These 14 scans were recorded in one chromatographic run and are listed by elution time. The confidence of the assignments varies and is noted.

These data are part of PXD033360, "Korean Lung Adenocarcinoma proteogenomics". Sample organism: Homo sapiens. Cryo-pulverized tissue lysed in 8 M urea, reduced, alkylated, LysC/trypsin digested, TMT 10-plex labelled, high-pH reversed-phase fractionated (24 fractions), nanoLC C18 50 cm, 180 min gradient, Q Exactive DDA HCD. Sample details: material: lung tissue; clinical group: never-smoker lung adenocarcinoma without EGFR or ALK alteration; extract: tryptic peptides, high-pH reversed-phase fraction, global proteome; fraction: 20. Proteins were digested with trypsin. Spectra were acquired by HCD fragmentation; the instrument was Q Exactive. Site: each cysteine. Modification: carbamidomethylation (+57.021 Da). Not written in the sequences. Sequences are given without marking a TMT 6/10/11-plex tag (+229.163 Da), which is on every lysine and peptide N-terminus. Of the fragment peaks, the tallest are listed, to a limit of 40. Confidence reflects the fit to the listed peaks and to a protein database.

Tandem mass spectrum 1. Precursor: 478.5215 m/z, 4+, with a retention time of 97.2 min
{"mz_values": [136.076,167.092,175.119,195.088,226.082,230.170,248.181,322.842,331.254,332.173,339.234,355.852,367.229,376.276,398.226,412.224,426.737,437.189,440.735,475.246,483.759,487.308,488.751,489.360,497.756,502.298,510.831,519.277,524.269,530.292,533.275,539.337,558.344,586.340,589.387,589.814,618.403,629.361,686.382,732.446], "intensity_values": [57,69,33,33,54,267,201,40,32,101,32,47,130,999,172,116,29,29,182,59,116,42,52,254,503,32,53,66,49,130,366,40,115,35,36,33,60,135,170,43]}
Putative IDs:
- HYVGHGNAINELK with an M+1 precursor	0.99
Modified residues: only the fixed ones
Molecular formula: C80[13C]8H138N22[15N]2O23
Calculated monoisotopic mass: 1909.0576 Da
Source protein: Polycomb protein EED (EED, O75530)
Protein's organism: Homo sapiens
Measured neutral mass: 1910.057 Da (M+1 peak)
Annotated peaks: 136.08 Imm-Y | 167.09 GH-CO internal | 195.09 GH internal | 230.17 intact tag | 332.17 b7³⁺ | 339.23 a1 | 355.85 b8³⁺ | 367.23 b1 | 376.28 y1 | 412.22 b5²⁺ | 440.74 b6²⁺ | 488.75 b7-H2O²⁺ | 489.36 y2 | 497.76 b7²⁺ | 502.30 a2 | 524.27 b8-H2O²⁺ | 530.29 b2 | 533.28 b8²⁺ | 589.81 b9²⁺ | 618.40 y3 | 629.36 b3 | 686.38 b4 | 732.45 y4

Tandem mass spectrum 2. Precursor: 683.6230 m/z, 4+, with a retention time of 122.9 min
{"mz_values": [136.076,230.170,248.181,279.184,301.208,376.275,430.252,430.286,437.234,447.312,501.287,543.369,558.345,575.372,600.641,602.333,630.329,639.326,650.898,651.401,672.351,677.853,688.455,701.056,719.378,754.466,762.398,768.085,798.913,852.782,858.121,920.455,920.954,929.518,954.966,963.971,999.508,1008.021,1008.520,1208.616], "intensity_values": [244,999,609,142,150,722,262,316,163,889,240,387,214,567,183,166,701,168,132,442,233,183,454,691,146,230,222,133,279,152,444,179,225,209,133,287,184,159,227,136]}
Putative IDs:
- AEAESRAEAARIEGEGSVLQAK with an M+1 precursor	0.90
Modified residues: only the fixed ones
Molecular formula: C109[13C]8H198N32[15N]2O40
Calculated monoisotopic mass: 2729.4714 Da
Source protein: Major vault protein (MVP, Q14764)
Protein's organism: Homo sapiens
Measured neutral mass: 2730.463 Da (M+1 peak)
Annotated peaks: 230.17 intact tag | 301.21 b1 | 376.28 y1 | 430.25 b2 | 430.29 y2-NH3 | 437.23 b6²⁺ | 447.31 y2 | 501.29 b3 | 558.35 y3-NH3 | 575.37 y3 | 600.64 b15³⁺ | 602.33 a4 | 630.33 b4 | 677.85 b11-NH3²⁺ | 688.46 y4 | 701.06 y18³⁺ | 719.38 b19³⁺ | 798.91 b13-NH3²⁺ | 920.46 b16-NH3²⁺ | 920.95 b16-NH3²⁺ iso1 | 929.52 y16²⁺ | 963.97 b17-NH3²⁺

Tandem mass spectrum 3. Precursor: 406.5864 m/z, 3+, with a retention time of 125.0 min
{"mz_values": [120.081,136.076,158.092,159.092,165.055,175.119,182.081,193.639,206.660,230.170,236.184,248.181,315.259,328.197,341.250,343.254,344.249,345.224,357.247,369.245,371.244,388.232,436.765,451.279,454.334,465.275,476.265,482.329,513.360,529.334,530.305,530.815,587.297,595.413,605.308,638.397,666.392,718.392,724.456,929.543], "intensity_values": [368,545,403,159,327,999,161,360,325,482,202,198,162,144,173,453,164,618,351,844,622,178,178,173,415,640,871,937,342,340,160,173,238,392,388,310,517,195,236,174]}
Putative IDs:
- RLLEMGLR with an M+1 precursor	0.99
Modified residues: only the fixed ones
Molecular formula: C50[13C]4H98N15[15N]O13S
Calculated monoisotopic mass: 1215.7325 Da
Source protein: Nicotinate phosphoribosyltransferase (NAPRT, Q6XQN6)
Protein's organism: Homo sapiens
Measured neutral mass: 1216.737 Da (M+1 peak)
Annotated peaks: 158.09 y1-NH3 | 175.12 y1 | 193.64 b1²⁺ | 230.17 intact tag | 328.20 y3-NH3 | 345.22 y3 | 371.24 b4²⁺ | 436.77 b5²⁺ | 465.28 b6²⁺ | 476.27 y4 | 482.33 b2-NH3 | 587.30 y5-H2O | 595.41 b3-NH3 | 605.31 y5 | 718.39 y6 | 724.46 b4-NH3 | 929.54 b6

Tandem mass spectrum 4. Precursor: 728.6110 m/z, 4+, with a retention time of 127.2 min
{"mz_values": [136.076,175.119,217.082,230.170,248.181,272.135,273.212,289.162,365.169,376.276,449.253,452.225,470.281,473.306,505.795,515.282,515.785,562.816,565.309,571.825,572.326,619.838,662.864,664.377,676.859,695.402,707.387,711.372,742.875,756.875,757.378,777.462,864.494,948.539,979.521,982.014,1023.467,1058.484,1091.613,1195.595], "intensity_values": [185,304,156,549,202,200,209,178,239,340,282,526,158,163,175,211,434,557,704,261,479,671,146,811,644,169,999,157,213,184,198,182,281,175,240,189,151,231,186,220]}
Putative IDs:
- ERPTPSLNNNCTTSEDSLVLYNR with an M+2 precursor	0.99
Modified residues: only the fixed ones
Molecular formula: C118[13C]4H198N35[15N]O44S
Calculated monoisotopic mass: 2908.4188 Da
Source protein: Bifunctional glutamate/proline--tRNA ligase (EPRS1, P07814)
Protein's organism: Homo sapiens
Measured neutral mass: 2910.415 Da (M+2 peak)
Annotated peaks: 136.08 Imm-Y | 175.12 y1 | 217.08 SE internal | 230.17 intact tag | 272.14 y2-NH3 | 289.16 y2 | 449.25 b6²⁺ | 452.23 y3 | 505.80 b7²⁺ | 562.82 b8²⁺ | 565.31 y4 | 619.84 b9²⁺ | 664.38 y5 | 676.86 b10²⁺ | 695.40 b4-H2O | 756.88 b11²⁺ | 757.38 b11²⁺ iso1 | 777.46 y6 | 864.49 y7 | 979.52 y8 | 1023.47 b16²⁺ | 1058.48 b17-NH3²⁺ | 1195.60 y10

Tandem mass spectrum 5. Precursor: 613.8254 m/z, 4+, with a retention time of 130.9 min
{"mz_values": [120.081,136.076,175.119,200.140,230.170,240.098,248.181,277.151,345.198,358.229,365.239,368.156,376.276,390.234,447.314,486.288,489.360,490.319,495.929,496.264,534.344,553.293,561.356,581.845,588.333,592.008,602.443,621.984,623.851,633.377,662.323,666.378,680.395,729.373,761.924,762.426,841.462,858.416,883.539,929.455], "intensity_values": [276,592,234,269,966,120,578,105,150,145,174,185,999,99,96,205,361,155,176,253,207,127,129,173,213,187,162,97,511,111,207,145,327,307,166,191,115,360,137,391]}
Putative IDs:
- QQQDEAYLASLRADQEK with an M+1 precursor	0.99
Modified residues: only the fixed ones
Molecular formula: C99[13C]8H173N27[15N]2O36
Calculated monoisotopic mass: 2450.2807 Da
Source protein: FAS-associated factor 2 (FAF2, Q96CS3)
Protein's organism: Homo sapiens
Measured neutral mass: 2451.272 Da (M+1 peak)
Annotated peaks: 136.08 Imm-Y | 230.17 intact tag | 358.23 b1 | 376.28 y1 | 486.29 b2 | 588.33 y8²⁺ | 623.85 y9²⁺ | 633.38 y3 | 680.40 y10²⁺ | 729.37 b4 | 761.92 y11²⁺ | 762.43 y11²⁺ iso1 | 858.42 b5 | 929.46 b6

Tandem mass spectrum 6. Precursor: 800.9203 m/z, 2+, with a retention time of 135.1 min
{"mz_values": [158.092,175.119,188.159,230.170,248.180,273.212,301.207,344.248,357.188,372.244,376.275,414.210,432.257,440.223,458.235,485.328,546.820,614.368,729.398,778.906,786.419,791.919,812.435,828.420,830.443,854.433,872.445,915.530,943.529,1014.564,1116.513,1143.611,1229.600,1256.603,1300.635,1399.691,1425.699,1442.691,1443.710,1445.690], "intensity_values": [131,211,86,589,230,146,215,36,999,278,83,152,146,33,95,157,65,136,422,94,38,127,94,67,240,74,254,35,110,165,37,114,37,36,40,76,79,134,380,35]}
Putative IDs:
- AALEDTLAETE(-h2o)AR	0.65
- AALEDTLAET(-h2o)EAR	0.20
Source protein: Keratin, type I cytoskeletal 19 (KRT19, P08727)
Protein's organism: Homo sapiens
Measured neutral mass: 1599.826 Da
Annotated peaks for the first candidate: 158.09 y1-NH3 | 175.12 y1 | 230.17 intact tag | 273.21 a1 | 301.21 b1 | 344.25 a2 | 357.19 y3 | 372.24 b2 | 440.22 y4-H2O | 458.24 y4 | 485.33 b3 | 614.37 b4 | 729.40 b5 | 791.92 prec-H2O²⁺ | 812.44 b6-H2O | 830.44 b6 | 854.43 y8-H2O | 872.45 y8 | 915.53 a7 | 943.53 b7 | 1014.56 b8 | 1116.51 y10 | 1143.61 b9 | 1229.60 y11 | 1300.64 y12

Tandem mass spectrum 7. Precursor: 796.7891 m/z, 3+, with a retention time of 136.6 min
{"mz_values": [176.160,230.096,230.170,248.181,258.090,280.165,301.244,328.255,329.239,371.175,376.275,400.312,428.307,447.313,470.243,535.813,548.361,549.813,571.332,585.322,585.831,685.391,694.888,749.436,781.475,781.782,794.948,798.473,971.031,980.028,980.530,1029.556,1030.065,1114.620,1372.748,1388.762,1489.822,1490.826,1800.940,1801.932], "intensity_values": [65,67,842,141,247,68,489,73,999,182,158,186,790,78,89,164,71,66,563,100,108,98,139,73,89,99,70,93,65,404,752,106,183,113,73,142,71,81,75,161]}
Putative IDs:
- VVPCLVTPVTGRENSTAK with an M+2 precursor	0.99
Modified residues: only the fixed ones
Molecular formula: C98[13C]8H182N26[15N]2O31S
Calculated monoisotopic mass: 2385.3456 Da
Source protein: Filamin-B (FLNB, O75369)
Protein's organism: Homo sapiens
Measured neutral mass: 2387.345 Da (M+2 peak)
Annotated peaks: 230.10 PC-CO internal | 230.17 intact tag | 258.09 PC internal | 301.24 a1 | 329.24 b1 | 371.18 PCL internal | 376.28 y1 | 400.31 a2 | 428.31 b2 | 447.31 y2 | 470.24 VPCL internal | 548.36 y3 | 685.39 b4 | 694.89 y11²⁺ | 749.44 y5 | 794.95 y13²⁺ | 798.47 b5 | 971.03 y16-H2O²⁺ | 980.03 y16²⁺ | 980.53 y16²⁺ iso1 | 1029.56 y17²⁺ | 1030.07 y17²⁺ iso1 | 1388.76 y11 | 1489.82 y12 | 1490.83 y12 iso1

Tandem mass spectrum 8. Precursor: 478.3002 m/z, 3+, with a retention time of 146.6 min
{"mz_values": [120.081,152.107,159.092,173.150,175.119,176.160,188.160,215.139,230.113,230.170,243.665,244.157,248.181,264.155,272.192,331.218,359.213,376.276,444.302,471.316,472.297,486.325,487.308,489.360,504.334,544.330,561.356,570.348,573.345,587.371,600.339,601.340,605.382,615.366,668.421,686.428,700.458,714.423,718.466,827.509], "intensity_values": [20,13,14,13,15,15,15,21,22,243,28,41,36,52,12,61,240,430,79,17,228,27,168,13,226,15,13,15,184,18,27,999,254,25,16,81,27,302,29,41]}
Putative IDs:
- EIEILTQK with an M+1 precursor	0.99
Modified residues: only the fixed ones
Molecular formula: C59[13C]8H116N12[15N]2O19
Calculated monoisotopic mass: 1430.8750 Da
Source protein: Golgin subfamily A member 4 (GOLGA4, Q13439)
Protein's organism: Homo sapiens
Measured neutral mass: 1431.879 Da (M+1 peak)
Annotated peaks: 215.14 LT internal | 230.11 TQ internal | 230.17 intact tag | 244.16 y2-NH3²⁺ | 331.22 a1 | 359.21 b1 | 376.28 y1 | 444.30 a2 | 472.30 b2 | 486.33 y2-H2O | 487.31 y2-NH3 | 504.33 y2 | 573.35 a3 | 587.37 y3-H2O | 601.34 b3 | 605.38 y3 | 686.43 a4 | 700.46 y4-H2O | 714.42 b4 | 718.47 y4 | 827.51 b5

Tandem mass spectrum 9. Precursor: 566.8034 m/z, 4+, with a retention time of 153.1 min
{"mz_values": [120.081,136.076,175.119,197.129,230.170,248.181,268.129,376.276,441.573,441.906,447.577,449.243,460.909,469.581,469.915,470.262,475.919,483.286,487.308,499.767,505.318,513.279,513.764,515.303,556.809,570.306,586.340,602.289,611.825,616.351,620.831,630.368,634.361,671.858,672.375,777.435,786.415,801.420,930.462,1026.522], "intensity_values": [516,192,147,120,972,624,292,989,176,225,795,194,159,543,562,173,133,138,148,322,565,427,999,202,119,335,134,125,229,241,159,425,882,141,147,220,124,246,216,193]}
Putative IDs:
- RNYFSELTM(ox)ELEEK with an M+1 precursor	0.90
Modified residues: oxidation on M9
Molecular formula: C94[13C]8H161N21[15N]2O32S
Calculated monoisotopic mass: 2262.1608 Da
Source protein: Microtubule-actin cross-linking factor 1, isoforms 1/2/3/4/5 (MACF1, Q9UPN3)
Protein's organism: Homo sapiens
Measured neutral mass: 2263.184 Da (M+1 peak)
Annotated peaks: 120.08 Imm-F | 136.08 Imm-Y | 230.17 intact tag | 376.28 y1 | 449.24 b5²⁺ | 483.29 b2-NH3 | 487.31 y2-H2O | 505.32 y2 | 513.76 b6²⁺ | 570.31 b7²⁺ | 611.83 b8-H2O²⁺ | 616.35 y3-H2O | 620.83 b8²⁺ | 634.36 y3 | 1026.52 b6

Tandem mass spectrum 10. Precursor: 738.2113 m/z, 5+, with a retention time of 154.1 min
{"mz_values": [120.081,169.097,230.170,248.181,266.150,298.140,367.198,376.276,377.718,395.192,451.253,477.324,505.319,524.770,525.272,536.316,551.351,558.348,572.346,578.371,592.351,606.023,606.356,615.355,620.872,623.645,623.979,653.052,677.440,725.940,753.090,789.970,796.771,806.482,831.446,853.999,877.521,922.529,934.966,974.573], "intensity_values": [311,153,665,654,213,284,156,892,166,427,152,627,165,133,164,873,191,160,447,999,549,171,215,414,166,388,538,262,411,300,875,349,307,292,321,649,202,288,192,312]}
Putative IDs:
- ALHPREPLPPIQQHIWN(deam)MLNPPAEVTTK	0.40
- ALHPREPLPPIQQHIWNMLN(deam)PPAEVTTK	0.30
- ALHPREPLPPIQQHIWNMLNPPAEVTTK with an M+1 precursor	0.20
Source protein: X-ray repair cross-complementing protein 5 (XRCC5, P13010)
Protein's organism: Homo sapiens
Measured neutral mass: 3686.020 Da
Annotated peaks for the first candidate: 169.10 PA internal | 230.17 intact tag | 266.15 PPA internal | 298.14 PAE internal | 376.28 y1 | 395.19 PPAE internal | 477.32 y2 | 536.32 y8²⁺ | 551.35 b3 | 572.35 b8²⁺ | 578.37 y3 | 615.36 b14³⁺ | 620.87 b9²⁺ | 653.05 b15³⁺ | 677.44 y4 | 725.94 b11²⁺ | 789.97 b12²⁺ | 806.48 y5 | 854.00 b13²⁺ | 877.52 y6 | 922.53 b14²⁺ | 974.57 y7

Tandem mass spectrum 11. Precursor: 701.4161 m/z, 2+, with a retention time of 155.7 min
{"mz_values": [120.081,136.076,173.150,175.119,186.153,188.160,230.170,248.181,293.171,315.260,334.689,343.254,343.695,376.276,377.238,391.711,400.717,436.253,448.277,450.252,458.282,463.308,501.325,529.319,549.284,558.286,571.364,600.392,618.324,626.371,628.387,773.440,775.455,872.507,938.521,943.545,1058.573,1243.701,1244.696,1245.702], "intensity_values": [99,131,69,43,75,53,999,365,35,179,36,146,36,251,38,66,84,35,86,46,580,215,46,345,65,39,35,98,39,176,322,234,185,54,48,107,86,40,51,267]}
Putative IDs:
- IDAVFYSK with an M+1 precursor	0.99
Modified residues: only the fixed ones
Molecular formula: C61[13C]8H107N11[15N]2O17
Calculated monoisotopic mass: 1399.8117 Da
Source protein: Macrophage metalloelastase (MMP12, P39900)
Protein's organism: Homo sapiens
Measured neutral mass: 1400.818 Da (M+1 peak)
Annotated peaks: 120.08 Imm-F | 136.08 Imm-Y | 230.17 intact tag | 315.26 a1 | 343.25 b1 | 376.28 y1 | 458.28 b2 | 463.31 y2 | 501.33 a3 | 529.32 b3 | 600.39 a4 | 626.37 y3 | 628.39 b4 | 773.44 y4 | 775.46 b5 | 872.51 y5 | 938.52 b6 | 943.55 y6 | 1058.57 y7

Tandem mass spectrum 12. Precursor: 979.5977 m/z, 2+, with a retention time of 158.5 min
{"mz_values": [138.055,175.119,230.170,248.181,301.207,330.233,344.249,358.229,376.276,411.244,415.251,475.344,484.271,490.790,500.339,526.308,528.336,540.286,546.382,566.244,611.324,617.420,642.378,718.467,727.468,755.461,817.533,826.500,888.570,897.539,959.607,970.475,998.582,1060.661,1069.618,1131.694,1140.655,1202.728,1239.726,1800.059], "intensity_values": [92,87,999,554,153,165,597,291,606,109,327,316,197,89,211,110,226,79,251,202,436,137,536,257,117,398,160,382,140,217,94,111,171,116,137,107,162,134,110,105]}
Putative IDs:
- QGLNLAATAAVTAAVK with an M+1 precursor	0.99
Modified residues: only the fixed ones
Molecular formula: C81[13C]8H155N21[15N]2O25
Calculated monoisotopic mass: 1956.1774 Da
Source protein: Receptor expression-enhancing protein 3 (REEP3, Q6NUK4)
Protein's organism: Homo sapiens
Measured neutral mass: 1957.181 Da (M+1 peak)
Annotated peaks: 230.17 intact tag | 330.23 a1 | 358.23 b1 | 376.28 y1 | 415.25 b2 | 475.34 y2 | 500.34 a3 | 528.34 b3 | 546.38 y3 | 617.42 y4 | 642.38 b4 | 718.47 y5 | 727.47 a5 | 755.46 b5 | 817.53 y6 | 826.50 b6 | 888.57 y7 | 897.54 b7 | 959.61 y8 | 998.58 b8 | 1060.66 y9 | 1069.62 b9 | 1131.69 y10 | 1140.66 b10 | 1202.73 y11 | 1239.73 b11

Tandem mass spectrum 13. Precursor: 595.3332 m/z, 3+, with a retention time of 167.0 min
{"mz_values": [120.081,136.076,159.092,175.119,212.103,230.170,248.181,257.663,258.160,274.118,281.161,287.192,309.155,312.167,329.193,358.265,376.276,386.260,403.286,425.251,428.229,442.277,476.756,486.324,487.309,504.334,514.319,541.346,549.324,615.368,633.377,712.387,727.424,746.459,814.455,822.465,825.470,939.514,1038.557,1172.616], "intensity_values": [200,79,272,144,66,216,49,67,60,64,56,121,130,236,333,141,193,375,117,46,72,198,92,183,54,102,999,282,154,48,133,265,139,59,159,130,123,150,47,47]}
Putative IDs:
- GVQPPNFSWVLPGR with an M+1 precursor	0.99
Modified residues: only the fixed ones
Molecular formula: C81[13C]4H128N21[15N]O20
Calculated monoisotopic mass: 1781.9780 Da
Source protein: Dual specificity protein phosphatase 23 (DUSP23, Q9BVJ7)
Protein's organism: Homo sapiens
Measured neutral mass: 1782.978 Da (M+1 peak)
Annotated peaks: 120.08 Imm-F | 159.09 Imm-W | 175.12 y1 | 212.10 PN internal | 230.17 intact tag | 274.12 SW internal | 287.19 b1 | 309.16 PPN internal | 312.17 y3-NH3 | 329.19 y3 | 358.27 a2 | 386.26 b2 | 425.25 y4-NH3 | 442.28 y4 | 486.32 a3 | 514.32 b3 | 541.35 y5 | 727.42 y6 | 814.46 y7 | 822.47 b6 | 1038.56 b8-H2O | 1172.62 y10

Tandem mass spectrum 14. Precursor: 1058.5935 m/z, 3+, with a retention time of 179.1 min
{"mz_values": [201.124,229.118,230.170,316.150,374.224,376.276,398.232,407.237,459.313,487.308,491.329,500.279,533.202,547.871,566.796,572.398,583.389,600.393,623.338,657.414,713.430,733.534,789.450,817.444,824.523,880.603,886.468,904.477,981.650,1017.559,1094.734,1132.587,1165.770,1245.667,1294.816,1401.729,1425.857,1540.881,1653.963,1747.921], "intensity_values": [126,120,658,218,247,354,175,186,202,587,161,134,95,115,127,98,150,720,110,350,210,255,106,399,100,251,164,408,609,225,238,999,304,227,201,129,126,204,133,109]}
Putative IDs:
- GSLLGCSIDISSVLDMEAITFKK with an M+2 precursor	0.99
Modified residues: only the fixed ones
Molecular formula: C132[13C]12H242N29[15N]3O42S2
Calculated monoisotopic mass: 3170.7539 Da
Source protein: Calpain-1 catalytic subunit (CAPN1, P07384)
Protein's organism: Homo sapiens
Measured neutral mass: 3172.759 Da (M+2 peak)
Annotated peaks: 201.12 SL internal | 229.12 ID internal | 230.17 intact tag | 316.15 SID internal | 374.22 b2 | 376.28 y1 | 459.31 a3 | 487.31 b3 | 491.33 y4²⁺ | 547.87 y5²⁺ | 572.40 a4 | 583.39 y6²⁺ | 600.39 b4 | 657.41 b5 | 713.43 y8²⁺ | 733.53 y2 | 789.45 a6 | 817.44 b6 | 880.60 y3 | 886.47 b7-H2O | 904.48 b7 | 981.65 y4 | 1017.56 b8 | 1094.73 y5 | 1132.59 b9 | 1165.77 y6 | 1245.67 b10 | 1294.82 y7 | 1401.73 b12-H2O | 1425.86 y8 | 1540.88 y9 | 1653.96 y10